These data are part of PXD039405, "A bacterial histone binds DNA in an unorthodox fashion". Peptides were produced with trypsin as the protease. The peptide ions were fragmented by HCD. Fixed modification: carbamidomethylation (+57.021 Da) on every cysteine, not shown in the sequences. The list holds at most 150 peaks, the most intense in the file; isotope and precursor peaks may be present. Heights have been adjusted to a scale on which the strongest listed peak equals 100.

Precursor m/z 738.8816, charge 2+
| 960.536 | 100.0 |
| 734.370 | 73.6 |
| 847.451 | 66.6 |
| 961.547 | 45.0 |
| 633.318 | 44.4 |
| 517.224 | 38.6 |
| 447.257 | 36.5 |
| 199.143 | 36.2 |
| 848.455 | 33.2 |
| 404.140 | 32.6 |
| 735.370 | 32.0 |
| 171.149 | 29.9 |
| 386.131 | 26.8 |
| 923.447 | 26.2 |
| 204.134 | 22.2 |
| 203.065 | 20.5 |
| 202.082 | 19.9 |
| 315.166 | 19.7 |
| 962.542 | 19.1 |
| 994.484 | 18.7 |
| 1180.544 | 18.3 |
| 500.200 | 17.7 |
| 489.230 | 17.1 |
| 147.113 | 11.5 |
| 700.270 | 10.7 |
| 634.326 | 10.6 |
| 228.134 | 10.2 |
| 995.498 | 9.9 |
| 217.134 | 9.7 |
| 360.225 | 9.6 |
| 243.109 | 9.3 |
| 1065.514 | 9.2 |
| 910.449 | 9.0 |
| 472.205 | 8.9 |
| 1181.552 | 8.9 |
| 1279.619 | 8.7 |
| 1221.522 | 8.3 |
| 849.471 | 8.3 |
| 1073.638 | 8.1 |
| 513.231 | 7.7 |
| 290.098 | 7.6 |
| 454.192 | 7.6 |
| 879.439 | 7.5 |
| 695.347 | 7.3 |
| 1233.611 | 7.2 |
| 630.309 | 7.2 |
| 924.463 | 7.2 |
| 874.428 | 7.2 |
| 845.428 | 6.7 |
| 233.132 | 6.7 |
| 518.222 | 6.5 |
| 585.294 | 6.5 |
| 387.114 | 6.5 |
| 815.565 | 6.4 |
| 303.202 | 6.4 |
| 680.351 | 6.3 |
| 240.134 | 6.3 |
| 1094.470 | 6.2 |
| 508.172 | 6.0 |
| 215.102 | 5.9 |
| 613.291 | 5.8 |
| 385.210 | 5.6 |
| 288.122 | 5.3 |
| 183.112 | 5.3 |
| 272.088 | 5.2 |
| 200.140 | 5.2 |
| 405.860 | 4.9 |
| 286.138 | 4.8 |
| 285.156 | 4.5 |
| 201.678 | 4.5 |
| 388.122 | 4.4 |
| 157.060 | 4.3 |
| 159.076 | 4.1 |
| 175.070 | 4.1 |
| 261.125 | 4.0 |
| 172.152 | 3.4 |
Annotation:
m/z 147.113: y1
m/z 159.076: int TG
m/z 175.070: a2
m/z 200.140: int NI-CO
m/z 202.082: int SN
m/z 203.065: b2
m/z 204.134: y2
m/z 228.134: int NI
m/z 272.088: b3-H2O
m/z 290.098: b3
m/z 303.202: y3
m/z 315.166: int SNI
m/z 360.225: y4
m/z 386.131: b4-H2O
m/z 387.114: b4-NH3
m/z 404.140: b4
m/z 447.257: y5
m/z 489.230: a5
m/z 500.200: b5-NH3
m/z 517.224: b5
m/z 518.222: b5 M+1
m/z 630.309: b6
m/z 633.318: y7
m/z 634.326: y7 M+1
m/z 734.370: y8
m/z 735.370: y8 M+1
m/z 847.451: y9
m/z 848.455: y9 M+1
m/z 960.536: y10
m/z 961.547: y10 M+1
m/z 962.542: y10 M+2
Candidate: SDSNILITGESGVGK
Confidence in the match: secure
Formula: C61H105N17O25; Bonds covered: 12 of 14; From protein: NtrC family transcriptional regulator (B9G79_09635, A0A1Z3N8Q0); Precursor neutral mass: 1475.749 Da; Order taken from the database: S1-D2, G9-E10